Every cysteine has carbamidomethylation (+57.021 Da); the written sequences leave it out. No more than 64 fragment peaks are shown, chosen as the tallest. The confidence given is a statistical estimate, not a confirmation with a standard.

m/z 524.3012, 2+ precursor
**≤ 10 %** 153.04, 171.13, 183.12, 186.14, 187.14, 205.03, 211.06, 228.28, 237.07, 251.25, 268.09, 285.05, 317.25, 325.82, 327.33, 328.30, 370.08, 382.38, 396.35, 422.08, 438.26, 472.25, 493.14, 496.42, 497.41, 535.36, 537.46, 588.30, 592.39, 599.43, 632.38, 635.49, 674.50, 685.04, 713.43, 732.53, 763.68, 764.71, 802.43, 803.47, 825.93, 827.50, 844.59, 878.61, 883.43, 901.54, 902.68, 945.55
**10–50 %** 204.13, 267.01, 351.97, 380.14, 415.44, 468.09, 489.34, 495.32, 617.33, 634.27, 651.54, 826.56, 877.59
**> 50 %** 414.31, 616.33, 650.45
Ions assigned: b2-H2O = 153.04 | b2 = 171.13 | y2-H2O = 186.14 | y2 = 204.13 | b3-H2O = 267.01 | b3 = 285.05 | y3 = 317.25 | y6²⁺ = 325.82 | b4-H2O = 380.14 | y7²⁺ = 382.38 | y4-H2O = 396.35 | y4 = 414.31 | y4 isotope = 415.44 | y9²⁺ = 468.09 | b5 = 535.36 | b6-H2O = 616.33 | b6 = 634.27 | y6 = 650.45 | y6 isotope = 651.54 | b7-H2O = 713.43 | y7 = 763.68 | y7 isotope = 764.71 | b8-H2O = 826.56 | b8 = 844.59 | y8 = 877.59 | y8 isotope = 878.61 | b9-H2O = 883.43 | b9 = 901.54
Matches:
#1 (+42.01)-AGNIHVPIGK | strong, 90%
Mods: acetylation on the N-terminus
Molecular formula: C47H78N14O13
Theoretical neutral mass: 1046.5873 Da
Error: +0.5 ppm
Species: Bacillus subtilis

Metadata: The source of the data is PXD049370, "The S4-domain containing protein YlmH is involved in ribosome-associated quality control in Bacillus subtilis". Sample from Bacillus subtilis subsp. subtilis str. 168. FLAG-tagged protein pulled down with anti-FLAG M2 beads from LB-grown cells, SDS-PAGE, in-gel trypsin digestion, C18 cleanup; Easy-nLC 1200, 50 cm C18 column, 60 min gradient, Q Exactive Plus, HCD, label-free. The sample: strain: 168; material: cells; medium: LB; extract: anti-FLAG affinity pull-down, in-gel tryptic digest. Proteolytic enzyme: trypsin. Measurements were performed with Q Exactive Plus as the instrument. Fragment masses are of low resolution, good to about 0.5 m/z.